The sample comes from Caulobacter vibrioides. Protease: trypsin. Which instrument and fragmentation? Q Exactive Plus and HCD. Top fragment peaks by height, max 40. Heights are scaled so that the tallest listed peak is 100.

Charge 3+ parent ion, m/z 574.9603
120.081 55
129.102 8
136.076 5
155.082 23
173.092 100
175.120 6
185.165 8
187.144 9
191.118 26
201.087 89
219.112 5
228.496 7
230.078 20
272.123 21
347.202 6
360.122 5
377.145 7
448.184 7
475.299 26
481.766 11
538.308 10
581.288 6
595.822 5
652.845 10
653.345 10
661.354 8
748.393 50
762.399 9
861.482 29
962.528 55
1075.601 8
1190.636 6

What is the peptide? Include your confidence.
{"AEAFNDITLSADKATR": 0.99}

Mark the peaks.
{"Imm-F": 120.081, "a2": 173.092, "y1": 175.120, "int. AF-CO": 191.118, "b2": 201.087, "int. AF": 219.112, "int. ND": 230.078, "b3": 272.123, "y3": 347.202, "int. FND": 377.145, "int. AFND": 448.184, "y4": 475.299, "y9++": 481.766, "y10++": 538.308, "y11++": 595.822, "y12++": 652.845, "y12++ M+1": 653.345, "y6": 661.354, "y7": 748.393, "y8": 861.482, "y9": 962.528, "y10": 1075.601, "y11": 1190.636}

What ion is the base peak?
m/z 173.092, ion a2, the first 2 residues (AE), charge 1+, minus CO.

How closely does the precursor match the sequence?
The theoretical m/z is 574.9601, which gives an error of +0.4 ppm.

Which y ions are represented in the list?
y1, y3, y4, y6, y7, y8, y9, y10, y11 and y12.